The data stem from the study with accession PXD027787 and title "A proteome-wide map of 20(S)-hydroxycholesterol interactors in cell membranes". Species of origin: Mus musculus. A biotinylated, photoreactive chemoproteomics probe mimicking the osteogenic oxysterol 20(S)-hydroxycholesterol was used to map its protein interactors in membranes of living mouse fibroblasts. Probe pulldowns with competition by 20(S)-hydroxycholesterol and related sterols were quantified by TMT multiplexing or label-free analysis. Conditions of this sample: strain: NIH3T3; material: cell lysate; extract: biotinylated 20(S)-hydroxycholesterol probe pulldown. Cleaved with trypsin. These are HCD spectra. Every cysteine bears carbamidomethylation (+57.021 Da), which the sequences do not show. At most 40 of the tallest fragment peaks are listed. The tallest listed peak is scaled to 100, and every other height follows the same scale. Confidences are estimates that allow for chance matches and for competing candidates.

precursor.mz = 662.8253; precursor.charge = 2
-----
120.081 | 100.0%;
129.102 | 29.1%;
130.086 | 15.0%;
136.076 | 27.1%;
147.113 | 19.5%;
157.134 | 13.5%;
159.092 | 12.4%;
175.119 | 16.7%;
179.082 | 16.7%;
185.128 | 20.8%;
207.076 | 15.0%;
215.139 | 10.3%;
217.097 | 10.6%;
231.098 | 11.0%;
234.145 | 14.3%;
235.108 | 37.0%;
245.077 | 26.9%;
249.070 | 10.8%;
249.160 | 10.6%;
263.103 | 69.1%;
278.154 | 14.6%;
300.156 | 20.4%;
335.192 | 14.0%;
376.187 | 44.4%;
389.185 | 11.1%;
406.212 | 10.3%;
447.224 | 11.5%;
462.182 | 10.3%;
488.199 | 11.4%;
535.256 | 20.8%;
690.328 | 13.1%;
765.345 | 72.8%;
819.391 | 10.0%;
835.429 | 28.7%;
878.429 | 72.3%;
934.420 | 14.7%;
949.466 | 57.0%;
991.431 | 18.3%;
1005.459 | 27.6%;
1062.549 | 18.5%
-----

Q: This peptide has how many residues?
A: Residues: 11.

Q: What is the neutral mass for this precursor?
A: Applying (m/z − 1.00728) × 2 yields 1323.636 Da.

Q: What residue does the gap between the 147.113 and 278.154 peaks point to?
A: Delta = 131.041; match: methionine (M) (residue mass 131.040).

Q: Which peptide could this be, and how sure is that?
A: FDLALTEEQMK
Certainty: firm, 99%

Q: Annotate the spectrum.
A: 120.081 Imm-F | 765.345 y6 | 878.429 y7 | 263.103 b2 | 949.466 y8 | 376.187 b3 | 235.108 a2 | 129.102 y1-H2O | 185.128 LA internal | 535.256 y4 | 300.156 DLA internal | 147.113 y1 | 1062.549 y9 | 130.086 y1-NH3 | 278.154 y2 | 157.134 LA-CO internal | 447.224 b4 | 488.199 TEEQ internal | 389.185 y3-NH3 | 231.098 TE internal | 406.212 y3 | 215.139 LT internal

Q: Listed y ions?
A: y1, y2, y3, y4, y6, y7, y8 and y9.

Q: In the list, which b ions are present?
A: b2, b3 and b4.

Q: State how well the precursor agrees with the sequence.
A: Theory gives m/z 662.8263; the error is then -1.5 ppm.

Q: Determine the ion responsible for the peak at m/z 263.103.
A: It is b2 at m/z 263.103: the first 2 residues (FD), charge 1+.